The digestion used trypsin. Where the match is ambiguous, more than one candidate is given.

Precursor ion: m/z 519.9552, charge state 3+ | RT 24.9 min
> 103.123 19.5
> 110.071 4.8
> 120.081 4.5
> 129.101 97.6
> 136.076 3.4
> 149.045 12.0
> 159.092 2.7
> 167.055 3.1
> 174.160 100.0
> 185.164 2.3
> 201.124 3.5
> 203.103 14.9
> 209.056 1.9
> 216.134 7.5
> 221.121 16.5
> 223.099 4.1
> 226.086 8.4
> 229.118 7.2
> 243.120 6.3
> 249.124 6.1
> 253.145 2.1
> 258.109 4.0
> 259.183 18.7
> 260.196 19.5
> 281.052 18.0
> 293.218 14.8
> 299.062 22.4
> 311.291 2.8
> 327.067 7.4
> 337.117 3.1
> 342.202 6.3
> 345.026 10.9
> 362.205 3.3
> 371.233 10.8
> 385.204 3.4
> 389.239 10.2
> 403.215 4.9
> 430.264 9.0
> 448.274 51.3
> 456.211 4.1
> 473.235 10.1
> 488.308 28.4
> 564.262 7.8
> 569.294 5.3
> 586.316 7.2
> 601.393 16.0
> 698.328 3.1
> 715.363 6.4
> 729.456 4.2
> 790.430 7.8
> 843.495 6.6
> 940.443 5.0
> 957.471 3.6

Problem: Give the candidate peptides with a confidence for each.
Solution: SKDQLEQQLVELK, very strong

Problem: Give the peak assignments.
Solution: y2 at 260.196 | y3 at 389.239 | y4 at 488.308 | y5 at 601.393 | y6 at 729.456 | b2 at 216.134 | b8 at 957.471 | y1-H2O at 129.101 | y3-H2O at 371.233 | b8-NH3 at 940.443